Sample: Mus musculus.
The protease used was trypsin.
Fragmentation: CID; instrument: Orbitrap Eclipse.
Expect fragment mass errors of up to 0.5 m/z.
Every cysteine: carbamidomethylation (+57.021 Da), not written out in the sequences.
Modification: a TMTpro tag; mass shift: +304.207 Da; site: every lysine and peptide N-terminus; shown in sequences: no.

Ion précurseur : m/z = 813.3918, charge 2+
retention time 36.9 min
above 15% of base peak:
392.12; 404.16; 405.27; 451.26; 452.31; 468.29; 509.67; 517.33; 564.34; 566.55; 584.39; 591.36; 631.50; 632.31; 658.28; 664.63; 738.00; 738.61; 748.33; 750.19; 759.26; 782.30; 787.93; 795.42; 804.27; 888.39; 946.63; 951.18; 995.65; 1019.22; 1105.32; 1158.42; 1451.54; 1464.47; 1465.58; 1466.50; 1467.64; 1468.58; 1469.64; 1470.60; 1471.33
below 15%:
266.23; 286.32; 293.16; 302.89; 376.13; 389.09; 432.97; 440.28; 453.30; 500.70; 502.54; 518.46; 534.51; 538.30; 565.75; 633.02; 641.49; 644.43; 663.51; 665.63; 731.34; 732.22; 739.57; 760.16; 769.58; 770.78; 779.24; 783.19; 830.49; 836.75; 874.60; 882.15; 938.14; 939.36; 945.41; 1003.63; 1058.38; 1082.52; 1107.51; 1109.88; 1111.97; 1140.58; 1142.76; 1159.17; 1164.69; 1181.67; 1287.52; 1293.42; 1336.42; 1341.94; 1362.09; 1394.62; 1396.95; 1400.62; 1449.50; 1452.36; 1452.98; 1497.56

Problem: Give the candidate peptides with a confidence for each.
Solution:
* YYGAEGYEVDR (high)

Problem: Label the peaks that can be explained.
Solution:
y3 +VDR: 389.09
y6 +GYE: 738.00
y8 +AE: 938.14
y9 +G: 995.65
y10 +Y: 1158.42
b1 +Y: 468.29
b2 +Y: 631.50
b4 +GA: 759.26
b5 +E: 888.39
b6 +G: 945.41
b9 +YEV: 1336.42
b10 +D: 1451.54
a1: 440.28
a4: 731.34
prec-H2O 2+: 804.27
b4 iso1: 760.16
b10 iso1: 1452.36

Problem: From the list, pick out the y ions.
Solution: y3, y6, y8, y9 and y10.

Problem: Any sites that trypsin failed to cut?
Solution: Zero missed sites.